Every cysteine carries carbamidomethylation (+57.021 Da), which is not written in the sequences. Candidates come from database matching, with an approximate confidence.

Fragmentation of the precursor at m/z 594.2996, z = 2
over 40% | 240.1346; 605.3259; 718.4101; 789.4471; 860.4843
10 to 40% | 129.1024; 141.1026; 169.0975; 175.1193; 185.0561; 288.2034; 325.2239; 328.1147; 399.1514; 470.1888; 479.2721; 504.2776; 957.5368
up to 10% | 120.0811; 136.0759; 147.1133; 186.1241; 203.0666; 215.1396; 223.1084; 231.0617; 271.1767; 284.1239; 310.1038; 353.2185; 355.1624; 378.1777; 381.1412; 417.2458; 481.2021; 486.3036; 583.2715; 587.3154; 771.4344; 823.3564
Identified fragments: 141.10 [int. PA-CO], 169.10 [int. PA], 175.12 [y1], 203.07 [a2], 215.14 [int. IT], 231.06 [b2], 240.13 [int. PAA], 271.18 [y2-NH3], 284.12 [int. DPA], 288.20 [y2], 310.10 [b3-H2O], 328.11 [b3], 353.22 [int. PAAI], 355.16 [int. DPAA], 381.14 [b4-H2O], 399.15 [b4], 417.25 [y3], 470.19 [b5], 479.27 [y9++], 504.28 [y4], 583.27 [b6], 587.32 [y5-H2O], 605.33 [y5], 718.41 [y6], 771.43 [y7-H2O], 789.45 [y7], 860.48 [y8], 957.54 [y9]
Peptide matches:
1. DDPAAITSEIR (confidence 99%)
Mods: none
Calculated mass: 1186.5830 Da
Error: +1.4 ppm
Explained intensity: 90%
Source protein: E3 UFM1-protein ligase 1 (UFL1, O94874)
Organism: Homo sapiens
Order not fixed by the main ion series: none

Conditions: Biological source: Homo sapiens. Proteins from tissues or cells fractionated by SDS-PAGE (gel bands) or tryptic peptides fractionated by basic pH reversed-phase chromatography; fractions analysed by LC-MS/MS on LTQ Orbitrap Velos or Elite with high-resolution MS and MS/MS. Experimental condition: clinical group: histologically normal; time: fetal; material: liver; extract: basic reversed-phase peptide fractionation; method: basic reversed-phase fractionation, LTQ Orbitrap Elite; fraction: 06. Fragmentation technique: HCD.